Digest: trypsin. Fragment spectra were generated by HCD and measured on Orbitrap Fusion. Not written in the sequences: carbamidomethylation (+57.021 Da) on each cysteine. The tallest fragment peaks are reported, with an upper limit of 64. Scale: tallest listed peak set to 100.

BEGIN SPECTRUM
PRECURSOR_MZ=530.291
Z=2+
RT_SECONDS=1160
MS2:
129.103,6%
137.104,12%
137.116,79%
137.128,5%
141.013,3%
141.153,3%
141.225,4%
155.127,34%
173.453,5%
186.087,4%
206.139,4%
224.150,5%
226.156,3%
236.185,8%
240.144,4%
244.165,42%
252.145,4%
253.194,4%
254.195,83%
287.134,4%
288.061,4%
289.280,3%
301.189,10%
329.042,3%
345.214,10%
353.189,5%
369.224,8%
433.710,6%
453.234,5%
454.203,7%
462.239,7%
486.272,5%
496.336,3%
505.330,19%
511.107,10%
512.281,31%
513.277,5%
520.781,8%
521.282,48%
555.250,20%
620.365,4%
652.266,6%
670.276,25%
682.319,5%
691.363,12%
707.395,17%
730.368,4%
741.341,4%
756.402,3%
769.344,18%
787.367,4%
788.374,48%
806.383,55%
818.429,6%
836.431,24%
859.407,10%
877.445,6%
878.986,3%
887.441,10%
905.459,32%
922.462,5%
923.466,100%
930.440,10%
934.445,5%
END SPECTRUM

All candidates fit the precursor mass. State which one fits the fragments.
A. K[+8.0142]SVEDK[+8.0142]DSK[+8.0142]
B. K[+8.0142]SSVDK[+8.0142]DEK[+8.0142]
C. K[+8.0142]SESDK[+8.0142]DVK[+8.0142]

C (K[+8.0142]SESDK[+8.0142]DVK[+8.0142]).

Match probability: 0.99
Ions assigned:
923.466	y8
254.195	y2
137.116	y1-H2O
806.383	b7
521.282	prec-H2O 2+
788.374	b7-H2O
244.165	y4-H2O 2+
155.127	y1
905.459	b8
836.431	y7
555.250	b5
505.330	y4
707.395	y6
691.363	b6
887.441	b8-H2O
369.224	y3
236.185	y2-H2O
454.203	internal SDK[+8.0142]D
462.239	y8 2+
818.429	y7-H2O
224.150	b2
453.234	b8 2+
353.189	b3
206.139	b2-H2O
620.365	y5
252.145	internal DK[+8.0142]